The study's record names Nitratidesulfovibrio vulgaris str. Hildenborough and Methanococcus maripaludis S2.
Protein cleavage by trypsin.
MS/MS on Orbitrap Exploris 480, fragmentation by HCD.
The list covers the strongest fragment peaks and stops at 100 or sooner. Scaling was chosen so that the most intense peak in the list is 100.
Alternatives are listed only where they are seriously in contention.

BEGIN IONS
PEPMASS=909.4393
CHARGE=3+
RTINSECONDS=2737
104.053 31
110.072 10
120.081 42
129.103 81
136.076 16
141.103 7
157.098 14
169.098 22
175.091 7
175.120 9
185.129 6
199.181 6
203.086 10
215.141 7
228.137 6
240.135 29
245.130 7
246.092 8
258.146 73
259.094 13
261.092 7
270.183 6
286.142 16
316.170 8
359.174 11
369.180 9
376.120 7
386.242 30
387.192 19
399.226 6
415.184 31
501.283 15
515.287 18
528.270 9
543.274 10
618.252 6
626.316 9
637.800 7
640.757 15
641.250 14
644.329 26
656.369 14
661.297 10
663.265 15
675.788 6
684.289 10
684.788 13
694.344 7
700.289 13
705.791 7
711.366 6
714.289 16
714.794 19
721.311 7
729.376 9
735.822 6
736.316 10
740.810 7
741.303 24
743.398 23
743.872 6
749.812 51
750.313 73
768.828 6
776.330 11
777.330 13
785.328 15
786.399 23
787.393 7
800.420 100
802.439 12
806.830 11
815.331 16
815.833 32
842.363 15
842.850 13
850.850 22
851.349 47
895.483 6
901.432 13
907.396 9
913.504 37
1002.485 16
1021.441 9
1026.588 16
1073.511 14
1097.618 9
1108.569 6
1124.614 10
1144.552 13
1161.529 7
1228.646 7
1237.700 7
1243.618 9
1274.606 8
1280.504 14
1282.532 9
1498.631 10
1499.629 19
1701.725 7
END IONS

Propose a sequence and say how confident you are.
MEDMRPFNGSDFAMALLGVEEKPAA (fairly high, 90%)

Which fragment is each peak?
y3 = 258.146, y4 = 386.242, y5 = 515.287, y6 = 644.329, y7 = 743.398, y8 = 800.420, y9 = 913.504, y10 = 1026.588, y11 = 1097.618, b2 = 261.092, b3 = 376.120, b5 = 663.265, b7 = 907.396, b8 = 1021.441, b11 = 1280.504, b11²⁺ = 640.757, b12²⁺ = 714.289, b13 = 1498.631, b13²⁺ = 749.812, b14²⁺ = 815.331, b15²⁺ = 850.850, y3-H2O = 240.135, y6-H2O = 626.316, y9-H2O = 895.483, b13-H2O²⁺ = 740.810, b13-NH3²⁺ = 741.303, b14-NH3²⁺ = 806.830, b23-H2O²⁺ = 1274.606, internal GV-CO = 129.103, internal PA-CO = 141.103, internal GV = 157.098, internal PA = 169.098, internal AM-CO = 175.091, internal AL = 185.129, internal AM = 203.086, internal PF = 245.130, internal EE = 259.094, internal LGV = 270.183, internal GVE = 286.142, internal MAL = 316.170, internal PFN = 359.174, internal EEK-H2O = 369.180, internal EEK = 387.192, internal LGVE = 399.226, internal GVEE = 415.184, internal PFNGSD = 618.252, imm M = 104.053, imm F = 120.081, b12²⁺ 13C = 714.794, b13²⁺ 13C = 750.313, b13 13C = 1499.629

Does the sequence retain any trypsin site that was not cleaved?
No missed sites.

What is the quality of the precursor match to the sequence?
Calc. m/z 909.4256, error +15.1 ppm.

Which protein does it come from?
Signal recognition particle receptor FtsY (ftsY, Q726P7, Nitratidesulfovibrio vulgaris), residues 464 to 488.

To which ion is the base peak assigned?
m/z: 800.420 | Ion: y8 | Description: the last 8 residues (GVEEKPAA), charge 1+